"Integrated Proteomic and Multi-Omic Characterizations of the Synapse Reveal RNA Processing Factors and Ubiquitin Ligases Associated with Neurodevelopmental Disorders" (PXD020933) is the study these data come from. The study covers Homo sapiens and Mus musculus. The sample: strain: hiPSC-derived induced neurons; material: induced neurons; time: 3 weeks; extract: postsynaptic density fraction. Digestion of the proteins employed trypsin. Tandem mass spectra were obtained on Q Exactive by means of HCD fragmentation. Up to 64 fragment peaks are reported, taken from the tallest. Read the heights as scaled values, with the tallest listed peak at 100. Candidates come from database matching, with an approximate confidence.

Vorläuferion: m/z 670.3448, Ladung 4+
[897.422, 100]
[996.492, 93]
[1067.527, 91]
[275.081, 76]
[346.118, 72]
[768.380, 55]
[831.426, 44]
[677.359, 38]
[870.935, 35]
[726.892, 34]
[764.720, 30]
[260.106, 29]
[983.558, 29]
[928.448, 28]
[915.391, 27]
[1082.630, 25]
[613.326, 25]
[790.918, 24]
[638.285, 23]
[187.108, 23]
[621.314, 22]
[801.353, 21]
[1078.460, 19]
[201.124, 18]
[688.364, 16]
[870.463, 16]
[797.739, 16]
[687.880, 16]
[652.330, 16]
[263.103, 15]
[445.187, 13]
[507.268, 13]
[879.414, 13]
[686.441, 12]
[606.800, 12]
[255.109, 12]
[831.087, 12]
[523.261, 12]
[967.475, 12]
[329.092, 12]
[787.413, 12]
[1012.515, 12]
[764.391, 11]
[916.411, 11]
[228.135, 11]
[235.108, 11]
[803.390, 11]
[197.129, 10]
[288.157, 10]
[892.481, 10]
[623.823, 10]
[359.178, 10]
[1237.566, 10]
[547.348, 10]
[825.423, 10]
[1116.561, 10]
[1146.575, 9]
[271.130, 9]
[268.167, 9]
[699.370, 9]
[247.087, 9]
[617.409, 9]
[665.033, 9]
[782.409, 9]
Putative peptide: no confident match
Precursor neutral mass: 2677.350 Da